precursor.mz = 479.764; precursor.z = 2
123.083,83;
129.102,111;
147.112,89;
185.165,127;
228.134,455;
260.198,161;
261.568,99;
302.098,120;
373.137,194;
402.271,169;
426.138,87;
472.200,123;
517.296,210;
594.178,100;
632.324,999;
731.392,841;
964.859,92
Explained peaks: 147.11 = y1, 260.20 = y2, 402.27 = y4, 517.30 = y5, 632.32 = y6, 731.39 = y7, 228.13 = b3, 129.10 = y1-H2O, 302.10 = internal DDA, 373.14 = internal DDAA
Candidate sequences:
* GGLVDDAALK: 99%
Formula: C41H71N11O15 | Calculated monoisotopic mass: 957.5131 Da | Intensity explained: 82% | Bonds covered: 6 of 9 | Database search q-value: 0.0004 | Organism: Eubacterium maltosivorans | Order not shown by the fragments: G1-L3

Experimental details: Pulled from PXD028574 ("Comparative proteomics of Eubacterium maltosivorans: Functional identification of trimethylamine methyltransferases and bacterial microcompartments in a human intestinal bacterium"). The sample comes from Eubacterium maltosivorans. Digestion protease: trypsin. Instrument: Orbitrap Exploris 480; fragmentation: HCD.